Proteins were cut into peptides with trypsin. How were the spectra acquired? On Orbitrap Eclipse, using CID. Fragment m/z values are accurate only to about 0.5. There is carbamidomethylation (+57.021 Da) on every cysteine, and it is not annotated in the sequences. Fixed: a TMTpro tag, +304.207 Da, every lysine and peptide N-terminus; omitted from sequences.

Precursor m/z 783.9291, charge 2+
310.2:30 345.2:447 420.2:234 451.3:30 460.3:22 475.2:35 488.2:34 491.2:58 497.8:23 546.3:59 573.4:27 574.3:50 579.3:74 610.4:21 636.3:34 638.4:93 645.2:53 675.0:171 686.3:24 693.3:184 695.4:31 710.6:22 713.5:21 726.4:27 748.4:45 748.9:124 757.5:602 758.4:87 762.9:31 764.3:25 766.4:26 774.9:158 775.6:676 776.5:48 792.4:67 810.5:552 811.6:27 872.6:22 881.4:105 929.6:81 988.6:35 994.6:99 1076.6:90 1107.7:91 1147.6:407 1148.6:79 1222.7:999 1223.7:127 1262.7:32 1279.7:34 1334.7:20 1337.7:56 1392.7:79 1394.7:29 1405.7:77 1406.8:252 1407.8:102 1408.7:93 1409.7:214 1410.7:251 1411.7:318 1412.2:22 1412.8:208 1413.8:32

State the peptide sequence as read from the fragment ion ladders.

In neutral form, the 2+ precursor at m/z 783.9291 has a mass of 1565.844 Da.

From a start of water plus a proton (19.018), the y ions read from the C-terminal end:
y 345.2: +326.2 = a mass that would fit Y + Y
y 460.3: +115.1 = D
y 573.4: +113.1 = L/I
y 757.5: +184.1 = possibly A + L/I, or P + S
y 872.6: +115.1 = D
y 929.6: +57.0 = G
y 1076.6: +147.0 = F
y 1147.6: +71.0 = A
What is left from the last y ion to MH+: 419.3 = D with the terminal +304.21

b series (read from the N-terminus; start 1.007, a proton):
b1 420.2: +419.2 = D with the terminal +304.21
b2 491.2: +71.0 = A
b3 638.4: +147.2 = F
b4 695.4: +57.0 = G
b5 810.5: +115.1 = D
b6 881.4: +70.9 = A
b7 994.6: +113.2 = L/I
b8 1107.7: +113.1 = L/I
b9 1222.7: +115.0 = D
b10 1279.7: +57.0 = G
b11 1392.7: +113.0 = L/I
Remaining mass between the last b ion and MH+ - H2O: 156.1 = R

The peptide matched here is DAFGDALLDGLR; its mass is calculated as 1565.837 Da. Caveat: nothing in these steps tells L from I.

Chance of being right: 0.99
Peaks accounted for: y3+ 345.2; y4+ 460.3; y5+ 573.4; y7+ 757.5; y8+ 872.6; y9+ 929.6; y10+ 1076.6; y11+ 1147.6; y11++ 574.3; b1+ 420.2; b2+ 491.2; b3+ 638.4; b4+ 695.4; b5+ 810.5; b6+ 881.4; b7+ 994.6; b8+ 1107.7; b9+ 1222.7; b10+ 1279.7; b11+ 1392.7; b5-H2O+ 792.4; a3+ 610.4; parent-H2O++ 774.9; y7+ M+1 758.4; b5+ M+1 811.6; y11+ M+1 1148.6; b9+ M+1 1223.7